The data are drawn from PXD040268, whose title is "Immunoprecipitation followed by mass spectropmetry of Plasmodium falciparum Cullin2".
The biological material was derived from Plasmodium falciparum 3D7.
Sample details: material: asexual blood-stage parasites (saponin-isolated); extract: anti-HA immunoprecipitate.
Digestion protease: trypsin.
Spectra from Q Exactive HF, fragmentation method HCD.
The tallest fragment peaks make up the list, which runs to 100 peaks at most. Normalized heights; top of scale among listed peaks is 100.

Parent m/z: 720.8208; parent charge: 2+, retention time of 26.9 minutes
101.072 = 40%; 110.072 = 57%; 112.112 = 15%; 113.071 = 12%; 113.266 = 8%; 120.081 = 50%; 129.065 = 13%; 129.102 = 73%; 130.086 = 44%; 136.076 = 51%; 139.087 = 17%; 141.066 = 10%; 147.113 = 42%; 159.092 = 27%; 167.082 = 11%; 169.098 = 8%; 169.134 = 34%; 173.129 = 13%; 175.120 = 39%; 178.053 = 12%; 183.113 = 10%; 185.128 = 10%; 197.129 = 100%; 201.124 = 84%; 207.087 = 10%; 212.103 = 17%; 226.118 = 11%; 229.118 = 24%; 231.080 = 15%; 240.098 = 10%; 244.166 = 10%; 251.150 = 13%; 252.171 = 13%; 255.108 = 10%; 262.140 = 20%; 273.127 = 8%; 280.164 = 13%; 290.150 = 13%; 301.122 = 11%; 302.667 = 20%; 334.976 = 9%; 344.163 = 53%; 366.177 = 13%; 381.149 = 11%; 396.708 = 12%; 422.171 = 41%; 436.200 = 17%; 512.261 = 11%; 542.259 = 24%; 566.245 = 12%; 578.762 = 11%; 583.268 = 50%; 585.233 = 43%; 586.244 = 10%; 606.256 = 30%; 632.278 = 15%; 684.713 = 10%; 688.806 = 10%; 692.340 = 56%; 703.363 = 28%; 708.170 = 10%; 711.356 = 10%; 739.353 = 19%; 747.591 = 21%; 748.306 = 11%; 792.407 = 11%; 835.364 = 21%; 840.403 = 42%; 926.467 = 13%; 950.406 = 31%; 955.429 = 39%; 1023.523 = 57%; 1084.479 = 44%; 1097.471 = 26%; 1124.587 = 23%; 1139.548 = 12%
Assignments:
mz,ion
110.072,imm H
112.112,a1
120.081,imm F
129.102,y1-18
130.086,y1-17
136.076,imm Y
147.113,y1
169.134,a2
197.129,b2
262.140,y2
280.164,b3-64
344.163,b3
366.177,DLH internal
422.171,y3
542.259,b5-64
585.233,y4
606.256,b5
792.407,b7-64
950.406,y7
1097.471,y8
Ranked matches:
#1 (+26)-LGM(ox)FDLHYC(cam)DK	90%
Mods: an acetaldehyde adduct on the N-terminus, oxidation on M3 and carbamidomethylation on C9; Calculated mass: 1439.6214 Da; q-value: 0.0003; Protein match: Alpha-1-antiproteinase (SERPINA1, P34955); Protein positions: 246-256; Taxon: Bos taurus; Measured neutral mass: 1439.627 Da; Stretches of unproven order: L1-G2, L6-H7